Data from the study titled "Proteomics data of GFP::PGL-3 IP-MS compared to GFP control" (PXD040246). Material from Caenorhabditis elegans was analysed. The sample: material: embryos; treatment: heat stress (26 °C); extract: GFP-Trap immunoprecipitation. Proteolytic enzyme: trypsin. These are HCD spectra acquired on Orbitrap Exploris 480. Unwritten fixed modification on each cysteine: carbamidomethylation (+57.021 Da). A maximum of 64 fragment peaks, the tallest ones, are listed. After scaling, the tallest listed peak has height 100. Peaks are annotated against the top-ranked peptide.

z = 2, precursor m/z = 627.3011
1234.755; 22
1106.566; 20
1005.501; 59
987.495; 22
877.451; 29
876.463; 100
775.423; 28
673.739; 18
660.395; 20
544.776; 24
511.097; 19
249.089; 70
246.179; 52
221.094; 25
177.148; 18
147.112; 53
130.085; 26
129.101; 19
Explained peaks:
mz,ion
147.112,y1 +K
246.179,y2 +V
660.395,y6
775.423,y7 +D
876.463,y8 +T
1005.501,y9 +E
1106.566,y10 +T
249.089,b2 +M[+15.9949]T
129.101,y1-H2O
130.085,y1-NH3
987.495,y9-H2O
544.776,y10-H2O²⁺
221.094,a2
ID: M[+15.9949]TETDDSLVVK [0.99]
Theoretical neutral mass: 1252.5857 Da | Source protein: Treslin STD domain-containing protein (tres-1, H2KZ16) | Location: 351-361 | Precursor neutral mass: 1252.588 Da | Order taken from the database: D6-V9